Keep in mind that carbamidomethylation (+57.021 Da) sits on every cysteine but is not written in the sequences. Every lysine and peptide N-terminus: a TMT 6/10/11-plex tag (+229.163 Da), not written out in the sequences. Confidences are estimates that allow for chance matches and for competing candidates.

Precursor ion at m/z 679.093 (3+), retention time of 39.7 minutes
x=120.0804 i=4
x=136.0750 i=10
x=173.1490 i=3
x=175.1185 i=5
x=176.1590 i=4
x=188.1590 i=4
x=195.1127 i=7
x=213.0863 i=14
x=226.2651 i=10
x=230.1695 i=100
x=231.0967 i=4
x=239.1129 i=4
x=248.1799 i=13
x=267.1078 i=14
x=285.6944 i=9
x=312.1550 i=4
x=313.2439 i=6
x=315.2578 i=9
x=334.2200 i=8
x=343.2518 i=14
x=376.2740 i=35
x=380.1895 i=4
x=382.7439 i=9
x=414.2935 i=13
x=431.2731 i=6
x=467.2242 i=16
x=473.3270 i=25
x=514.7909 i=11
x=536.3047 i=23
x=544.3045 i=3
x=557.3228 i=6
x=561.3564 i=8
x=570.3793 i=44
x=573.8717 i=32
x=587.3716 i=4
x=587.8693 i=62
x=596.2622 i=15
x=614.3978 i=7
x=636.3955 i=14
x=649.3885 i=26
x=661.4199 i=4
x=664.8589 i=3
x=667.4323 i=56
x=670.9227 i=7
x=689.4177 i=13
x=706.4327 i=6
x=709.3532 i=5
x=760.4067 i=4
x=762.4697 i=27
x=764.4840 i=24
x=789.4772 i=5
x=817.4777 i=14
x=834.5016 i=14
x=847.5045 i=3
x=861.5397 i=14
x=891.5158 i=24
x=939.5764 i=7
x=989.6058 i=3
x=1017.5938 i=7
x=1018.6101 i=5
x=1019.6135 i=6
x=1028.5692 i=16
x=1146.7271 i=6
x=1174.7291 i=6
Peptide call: LAFQQKPPPPPK
Match confidence: confident
Formula: C89[13C]12H162N19[15N]3O21
Explained intensity: 57%
Bond coverage: 11 of 11
From protein: ATP-dependent clpX-like chaperone, mitochondrial (CLPX, O76031)
Residues: 159-170
Species: Homo sapiens
Fragment assignments: 376.27: y1 | 473.33: y2 | 570.38: y3 | 285.69: y3²⁺ | 667.43: y4 | 334.22: y4²⁺ | 764.48: y5 | 382.74: y5²⁺ | 861.54: y6 | 431.27: y6²⁺ | 343.25: b1 | 414.29: b2 | 561.36: b3 | 689.42: b4 | 817.48: b5 | 1174.73: b6 | 587.87: b6²⁺ | 636.40: b7²⁺ | 315.26: a1 | 661.42: a4 | 789.48: a5 | 195.11: int. PP | 120.08: immonium F | 230.17: intact tag

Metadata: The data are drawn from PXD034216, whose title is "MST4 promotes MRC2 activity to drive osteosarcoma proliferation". The sample analysed here came from Homo sapiens. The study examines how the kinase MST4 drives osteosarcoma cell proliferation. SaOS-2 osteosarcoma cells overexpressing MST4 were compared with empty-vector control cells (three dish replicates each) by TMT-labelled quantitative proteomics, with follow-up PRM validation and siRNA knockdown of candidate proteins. The sample: strain: SaOS-2; material: osteosarcoma cells; tmt mix: MST4 overexpression and empty vector control, three replicates each. Proteins were digested with trypsin. Instrument and fragmentation method: Orbitrap Fusion, HCD.